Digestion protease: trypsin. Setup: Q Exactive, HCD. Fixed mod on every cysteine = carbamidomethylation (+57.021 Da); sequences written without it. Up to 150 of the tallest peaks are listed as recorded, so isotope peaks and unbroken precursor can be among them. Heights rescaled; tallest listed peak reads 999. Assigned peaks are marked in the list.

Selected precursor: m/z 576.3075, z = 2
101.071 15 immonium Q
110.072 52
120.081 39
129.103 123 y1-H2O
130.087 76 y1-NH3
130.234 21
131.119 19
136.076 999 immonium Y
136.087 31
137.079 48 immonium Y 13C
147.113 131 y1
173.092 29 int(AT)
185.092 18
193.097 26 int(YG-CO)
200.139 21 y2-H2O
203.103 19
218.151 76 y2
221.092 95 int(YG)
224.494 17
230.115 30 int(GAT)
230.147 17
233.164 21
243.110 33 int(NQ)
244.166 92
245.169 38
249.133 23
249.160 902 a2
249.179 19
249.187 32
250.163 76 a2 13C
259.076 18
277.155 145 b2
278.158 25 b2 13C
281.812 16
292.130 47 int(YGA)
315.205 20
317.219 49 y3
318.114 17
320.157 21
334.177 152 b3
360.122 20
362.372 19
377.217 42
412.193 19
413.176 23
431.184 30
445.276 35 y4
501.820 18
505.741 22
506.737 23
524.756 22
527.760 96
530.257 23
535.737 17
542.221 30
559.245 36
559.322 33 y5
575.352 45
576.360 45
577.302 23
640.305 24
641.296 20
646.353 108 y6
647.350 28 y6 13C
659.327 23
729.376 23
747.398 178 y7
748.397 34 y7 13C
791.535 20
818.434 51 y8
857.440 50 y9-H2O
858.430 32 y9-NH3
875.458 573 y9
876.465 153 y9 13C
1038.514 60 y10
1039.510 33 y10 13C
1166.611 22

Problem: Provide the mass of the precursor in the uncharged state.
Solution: Computed: 1150.600 Da. Method: (m/z − 1.00728) × 2.

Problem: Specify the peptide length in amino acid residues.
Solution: 11 amino acid residues.

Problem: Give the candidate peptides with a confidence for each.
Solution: LYGATSNQVAK
Est. probability: 0.99
Other candidates: none close

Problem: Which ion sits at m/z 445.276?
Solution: m/z 445.276 = y4; the last 4 residues (QVAK), charge 1+.

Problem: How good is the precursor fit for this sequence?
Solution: Referenced to the computed m/z of 576.3064, the error is +1.9 ppm.

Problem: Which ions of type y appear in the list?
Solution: y1, y2, y3, y4, y5, y6, y7, y8, y9 and y10.

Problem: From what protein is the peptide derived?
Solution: Transferrin receptor protein 1 (tfr1a, A0A1S3QWQ7), residues 579 to 589.